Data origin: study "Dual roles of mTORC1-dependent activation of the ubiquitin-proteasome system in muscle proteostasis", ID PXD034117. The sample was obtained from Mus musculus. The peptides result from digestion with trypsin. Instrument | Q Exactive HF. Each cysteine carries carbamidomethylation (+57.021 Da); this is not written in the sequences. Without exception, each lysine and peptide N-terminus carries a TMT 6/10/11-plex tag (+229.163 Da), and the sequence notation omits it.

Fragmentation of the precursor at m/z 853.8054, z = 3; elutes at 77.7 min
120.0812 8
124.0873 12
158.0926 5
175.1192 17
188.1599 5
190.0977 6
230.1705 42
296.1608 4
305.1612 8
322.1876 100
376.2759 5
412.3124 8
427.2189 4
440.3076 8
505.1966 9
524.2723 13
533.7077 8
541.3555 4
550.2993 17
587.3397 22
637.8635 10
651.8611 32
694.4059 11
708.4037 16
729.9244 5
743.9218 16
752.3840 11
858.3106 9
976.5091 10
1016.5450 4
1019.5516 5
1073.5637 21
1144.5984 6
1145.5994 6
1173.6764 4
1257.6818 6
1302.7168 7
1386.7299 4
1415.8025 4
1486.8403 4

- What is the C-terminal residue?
  It is arginine (R).

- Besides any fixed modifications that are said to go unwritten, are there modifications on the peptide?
  None.

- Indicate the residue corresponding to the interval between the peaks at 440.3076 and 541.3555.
  The gap comes to 101.0479. The residue that fits is threonine (T), residue mass 101.0477.

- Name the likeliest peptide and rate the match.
  PITCKDELAPPTLDLDFR, probability 0.99

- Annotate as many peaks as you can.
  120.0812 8 immonium F
124.0873 12 none
158.0926 5 y1-NH3
175.1192 17 y1
188.1599 5 none
190.0977 6 none
230.1705 42 tag ion
296.1608 4 internal PPT
305.1612 8 y2-NH3
322.1876 100 y2
376.2759 5 none
412.3124 8 a2
427.2189 4 internal PTLD
440.3076 8 b2
505.1966 9 none
524.2723 13 internal PPTLD
533.7077 8 none
541.3555 4 b3
550.2993 17 y4
587.3397 22 b6++
637.8635 10 none
651.8611 32 b7++
694.4059 11 none
708.4037 16 b8++
729.9244 5 none
743.9218 16 b9++
752.3840 11 none
858.3106 9 none
976.5091 10 y8
1016.5450 4 none
1019.5516 5 none
1073.5637 21 y9
1144.5984 6 y10
1145.5994 6 y10 iso1
1173.6764 4 b6
1257.6818 6 y11
1302.7168 7 b7
1386.7299 4 y12
1415.8025 4 b8
1486.8403 4 b9

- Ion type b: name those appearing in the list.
  b2, b3, b6, b7, b8 and b9.

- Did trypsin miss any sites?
  Total missed: 1 (after K5).